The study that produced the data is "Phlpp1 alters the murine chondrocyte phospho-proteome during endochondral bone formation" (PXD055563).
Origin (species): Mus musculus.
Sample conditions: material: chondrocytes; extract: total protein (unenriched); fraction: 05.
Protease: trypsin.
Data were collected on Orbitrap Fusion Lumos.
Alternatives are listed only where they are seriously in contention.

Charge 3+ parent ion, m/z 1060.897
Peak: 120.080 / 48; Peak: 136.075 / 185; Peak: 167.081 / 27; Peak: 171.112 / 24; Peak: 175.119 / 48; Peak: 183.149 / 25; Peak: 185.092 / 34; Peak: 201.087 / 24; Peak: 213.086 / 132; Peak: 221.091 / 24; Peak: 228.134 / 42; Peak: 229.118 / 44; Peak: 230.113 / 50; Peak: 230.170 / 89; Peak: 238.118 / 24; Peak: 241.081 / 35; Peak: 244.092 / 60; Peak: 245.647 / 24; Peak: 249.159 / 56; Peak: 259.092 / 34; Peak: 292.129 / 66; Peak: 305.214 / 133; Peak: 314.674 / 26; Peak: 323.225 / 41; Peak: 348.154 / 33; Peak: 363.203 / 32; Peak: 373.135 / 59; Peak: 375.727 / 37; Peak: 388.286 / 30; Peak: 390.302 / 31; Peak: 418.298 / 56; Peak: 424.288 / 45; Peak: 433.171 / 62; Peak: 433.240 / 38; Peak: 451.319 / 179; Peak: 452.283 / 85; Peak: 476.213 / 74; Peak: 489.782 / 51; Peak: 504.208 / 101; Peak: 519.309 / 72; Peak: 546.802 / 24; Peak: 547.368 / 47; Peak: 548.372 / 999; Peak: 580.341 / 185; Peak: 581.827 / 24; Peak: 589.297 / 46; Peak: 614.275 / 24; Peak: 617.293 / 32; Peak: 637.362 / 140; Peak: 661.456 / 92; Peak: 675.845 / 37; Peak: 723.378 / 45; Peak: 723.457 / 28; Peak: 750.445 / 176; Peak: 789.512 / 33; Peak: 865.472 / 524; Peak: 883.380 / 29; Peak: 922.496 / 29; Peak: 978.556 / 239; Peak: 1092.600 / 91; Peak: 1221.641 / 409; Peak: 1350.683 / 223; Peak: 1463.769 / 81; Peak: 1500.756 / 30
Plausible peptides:
- [TMTpro]-FQGLDLNEELYLGGYPDYGAIPK[TMTpro], probability 99%
Mods: a TMTpro tag on the N-terminus and a TMTpro tag on K23; Theoretical neutral mass: 3179.6676 Da; Matched intensity: 79%; Source protein: Basement membrane-specific heparan sulfate proteoglycan core protein (Hspg2, Q05793); Position in protein: 3105-3127; Species: Mus musculus; Measured neutral mass: 3179.669 Da
What each peak is:
Peak: 120.080 / 48 = imm. F; Peak: 136.075 / 185 = imm. Y; Peak: 167.081 / 27 = ?; Peak: 171.112 / 24 = GL internal; Peak: 175.119 / 48 = ?; Peak: 183.149 / 25 = ?; Peak: 185.092 / 34 = PD-CO internal; Peak: 201.087 / 24 = ?; Peak: 213.086 / 132 = PD internal; Peak: 221.091 / 24 = GY internal; Peak: 228.134 / 42 = LN internal; Peak: 229.118 / 44 = LD internal; Peak: 230.113 / 50 = ?; Peak: 230.170 / 89 = ?; Peak: 238.118 / 24 = ?; Peak: 241.081 / 35 = EE-H2O internal; Peak: 244.092 / 60 = NE internal; Peak: 245.647 / 24 = ?; Peak: 249.159 / 56 = ?; Peak: 259.092 / 34 = EE internal; Peak: 292.129 / 66 = YGA internal; Peak: 305.214 / 133 = whole tag; Peak: 314.674 / 26 = ?; Peak: 323.225 / 41 = ?; Peak: 348.154 / 33 = ?; Peak: 363.203 / 32 = ?; Peak: 373.135 / 59 = NEE internal; Peak: 375.727 / 37 = ?; Peak: 388.286 / 30 = ?; Peak: 390.302 / 31 = ?; Peak: 418.298 / 56 = ?; Peak: 424.288 / 45 = a1+; Peak: 433.171 / 62 = GYPD internal; Peak: 433.240 / 38 = ?; Peak: 451.319 / 179 = y1+; Peak: 452.283 / 85 = b1+; Peak: 476.213 / 74 = ?; Peak: 489.782 / 51 = ?; Peak: 504.208 / 101 = PDYGA internal; Peak: 519.309 / 72 = ?; Peak: 546.802 / 24 = ?; Peak: 547.368 / 47 = ?; Peak: 548.372 / 999 = y2+; Peak: 580.341 / 185 = b2+; Peak: 581.827 / 24 = ?; Peak: 589.297 / 46 = ?; Peak: 614.275 / 24 = ?; Peak: 617.293 / 32 = PDYGAI internal; Peak: 637.362 / 140 = b3+; Peak: 661.456 / 92 = y3+; Peak: 675.845 / 37 = ?; Peak: 723.378 / 45 = ?; Peak: 723.457 / 28 = ?; Peak: 750.445 / 176 = b4+; Peak: 789.512 / 33 = y5+; Peak: 865.472 / 524 = b5+; Peak: 883.380 / 29 = ?; Peak: 922.496 / 29 = ?; Peak: 978.556 / 239 = b6+; Peak: 1092.600 / 91 = b7+; Peak: 1221.641 / 409 = b8+; Peak: 1350.683 / 223 = b9+; Peak: 1463.769 / 81 = b10+; Peak: 1500.756 / 30 = ?